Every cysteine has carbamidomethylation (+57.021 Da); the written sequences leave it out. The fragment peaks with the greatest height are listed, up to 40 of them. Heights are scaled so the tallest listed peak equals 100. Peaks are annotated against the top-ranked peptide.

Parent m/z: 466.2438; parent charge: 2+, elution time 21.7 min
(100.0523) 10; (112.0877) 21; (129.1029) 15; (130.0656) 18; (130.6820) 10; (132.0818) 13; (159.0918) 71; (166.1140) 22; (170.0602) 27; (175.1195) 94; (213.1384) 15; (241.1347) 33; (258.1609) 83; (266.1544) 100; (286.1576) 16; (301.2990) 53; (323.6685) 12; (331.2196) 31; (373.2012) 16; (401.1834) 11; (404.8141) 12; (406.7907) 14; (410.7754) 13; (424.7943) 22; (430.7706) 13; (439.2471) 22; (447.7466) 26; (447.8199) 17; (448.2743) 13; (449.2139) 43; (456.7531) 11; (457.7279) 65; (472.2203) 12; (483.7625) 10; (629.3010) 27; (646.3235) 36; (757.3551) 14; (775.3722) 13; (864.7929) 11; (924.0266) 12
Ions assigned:
y_1 +R 175.12
y_2 +R 331.22
y_4++ +AE 266.15
y_5 +D 646.32
y_5++ 323.67
y_6++ +V 373.20
b_2 +WV 286.16
b_3 +D 401.18
b_4 +A 472.22
b_6 +ER 757.36
y_5-NH3 629.30
a_2 258.16
precursor-NH3++ 457.73
R-NH3 immonium 112.09
W immonium 159.09
Candidate peptides:
  WVDAERR - 99%
Modified residues: none; Calculated mass: 930.4672 Da; Mass error: +6.3 ppm; Explained intensity: 57%; Bond coverage: 6 of 6; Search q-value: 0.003; Protein's organism: Homo sapiens; Order not shown by the fragments: none

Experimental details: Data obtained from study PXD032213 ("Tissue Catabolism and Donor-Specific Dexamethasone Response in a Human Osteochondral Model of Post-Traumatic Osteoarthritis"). Sample origin: Homo sapiens. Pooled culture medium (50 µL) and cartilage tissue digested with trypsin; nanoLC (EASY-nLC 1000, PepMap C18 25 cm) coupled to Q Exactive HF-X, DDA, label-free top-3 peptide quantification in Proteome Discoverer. The sample: material: articular cartilage; clinical group: normal (Collins grade 0-1); treatment: no treatment; time: 21 days culture; medium: low-glucose phenol red-free DMEM. Proteins were digested with trypsin. MS instrument: Q Exactive HF-X | fragmentation: HCD.